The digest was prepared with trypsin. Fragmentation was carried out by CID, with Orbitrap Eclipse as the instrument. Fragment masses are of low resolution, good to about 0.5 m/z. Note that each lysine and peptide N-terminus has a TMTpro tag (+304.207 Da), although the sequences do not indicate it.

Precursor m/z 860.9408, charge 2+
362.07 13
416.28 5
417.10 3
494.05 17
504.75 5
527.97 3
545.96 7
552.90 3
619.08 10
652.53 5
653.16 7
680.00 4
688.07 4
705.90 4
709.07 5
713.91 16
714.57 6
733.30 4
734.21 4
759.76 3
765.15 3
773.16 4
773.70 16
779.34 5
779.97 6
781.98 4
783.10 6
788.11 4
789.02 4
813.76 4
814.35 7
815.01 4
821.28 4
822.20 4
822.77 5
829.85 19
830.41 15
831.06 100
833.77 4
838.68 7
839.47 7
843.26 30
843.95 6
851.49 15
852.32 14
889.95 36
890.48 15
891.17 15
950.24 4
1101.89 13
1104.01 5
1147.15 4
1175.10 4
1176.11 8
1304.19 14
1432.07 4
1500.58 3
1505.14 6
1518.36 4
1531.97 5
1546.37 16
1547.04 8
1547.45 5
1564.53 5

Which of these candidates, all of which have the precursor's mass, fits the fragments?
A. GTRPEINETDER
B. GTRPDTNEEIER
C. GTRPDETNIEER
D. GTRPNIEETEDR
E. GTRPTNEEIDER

Answer: B
b and y ions matched: 6 for A, 13 for B, 9 for C, 8 for D and 6 for E.

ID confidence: 95%
Annotated peaks: 362.07: b1; 494.05: y8-H2O²⁺; 527.97: y4-H2O; 545.96: y4; 619.08: b3; 680.00: y11²⁺; 688.07: a4; 773.70: b11²⁺; 789.02: y6; 831.06: b5; 851.49: prec-H2O²⁺; 889.95: y7; 1304.19: b9; 1546.37: b11